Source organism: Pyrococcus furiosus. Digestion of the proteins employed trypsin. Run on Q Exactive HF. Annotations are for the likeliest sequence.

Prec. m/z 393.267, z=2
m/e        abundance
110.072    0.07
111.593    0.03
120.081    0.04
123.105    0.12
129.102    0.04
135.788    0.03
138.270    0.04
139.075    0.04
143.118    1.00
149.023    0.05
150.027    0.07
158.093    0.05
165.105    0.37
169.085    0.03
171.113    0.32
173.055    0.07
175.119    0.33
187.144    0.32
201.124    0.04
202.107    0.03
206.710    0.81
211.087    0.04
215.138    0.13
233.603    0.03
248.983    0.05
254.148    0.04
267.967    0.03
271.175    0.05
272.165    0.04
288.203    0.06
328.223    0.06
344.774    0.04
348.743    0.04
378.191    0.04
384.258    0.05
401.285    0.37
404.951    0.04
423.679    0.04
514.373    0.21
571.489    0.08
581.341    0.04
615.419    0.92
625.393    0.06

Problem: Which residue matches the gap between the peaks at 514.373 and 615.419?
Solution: Taking the difference yields 101.046, in agreement with threonine (T), residue mass 101.048.

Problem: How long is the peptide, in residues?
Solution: A total of 7 residues.

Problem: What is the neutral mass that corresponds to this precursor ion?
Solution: Computed: 784.519 Da. Method: (m/z − 1.00728) × 2.

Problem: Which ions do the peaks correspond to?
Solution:
143.118	a2
615.419	y5
401.285	y3
175.119	y1
187.144	int. TI-CO
171.113	b2
514.373	y4
215.138	int. TI
328.223	int. TIL
288.203	y2
271.175	y2-NH3
384.258	prec-H2O^2
158.093	y1-NH3
201.124	int. VT
254.148	b3-H2O
348.743	y6-H2O^2

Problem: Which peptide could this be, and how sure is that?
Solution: {"AVTILIR": "very strong"}

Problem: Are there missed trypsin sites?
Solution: Missed cleavages: none.

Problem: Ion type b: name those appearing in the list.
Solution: b2.

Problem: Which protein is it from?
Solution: Thermosome subunit (PFDSM3638_09940, A0A5C0XS07), residues 371 to 377.